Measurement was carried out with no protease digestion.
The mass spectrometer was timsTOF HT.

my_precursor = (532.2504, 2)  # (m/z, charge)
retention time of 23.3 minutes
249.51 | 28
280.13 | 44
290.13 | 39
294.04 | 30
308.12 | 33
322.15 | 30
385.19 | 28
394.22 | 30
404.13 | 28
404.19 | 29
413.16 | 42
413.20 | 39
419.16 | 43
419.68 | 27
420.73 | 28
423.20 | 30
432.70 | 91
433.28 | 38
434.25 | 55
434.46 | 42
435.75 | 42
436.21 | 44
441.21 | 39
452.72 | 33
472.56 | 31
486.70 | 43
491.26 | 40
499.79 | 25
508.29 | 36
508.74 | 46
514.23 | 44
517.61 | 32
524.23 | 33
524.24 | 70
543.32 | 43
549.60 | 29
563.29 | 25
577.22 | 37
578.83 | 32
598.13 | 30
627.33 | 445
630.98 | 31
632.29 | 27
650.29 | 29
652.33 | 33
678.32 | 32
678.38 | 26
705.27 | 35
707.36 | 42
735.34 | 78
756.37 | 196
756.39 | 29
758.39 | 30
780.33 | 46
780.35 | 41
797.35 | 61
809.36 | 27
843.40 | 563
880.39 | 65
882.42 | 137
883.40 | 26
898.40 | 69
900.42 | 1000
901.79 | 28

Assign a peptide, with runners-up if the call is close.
{"YGSEGRFTF": "90%"}

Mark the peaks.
{"280.13": "a3", "308.12": "b3", "413.20": "y7-H2O++", "419.16": "b4-H2O", "627.33": "y5", "632.29": "b6-H2O", "650.29": "b6", "756.37": "y6", "780.33": "b7-NH3", "797.35": "b7", "843.40": "y7", "880.39": "b8-H2O", "882.42": "y8-H2O", "883.40": "y8-NH3", "898.40": "b8", "900.42": "y8"}

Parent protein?
Transmembrane emp24 domain-containing protein 4 (Tmed4, Q8R1V4), residues 94 to 102 (shared; other genes: 1).

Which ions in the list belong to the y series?
y5, y6, y7 and y8.

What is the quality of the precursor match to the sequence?
Calculated m/z 532.2458 implies an error of +8.6 ppm.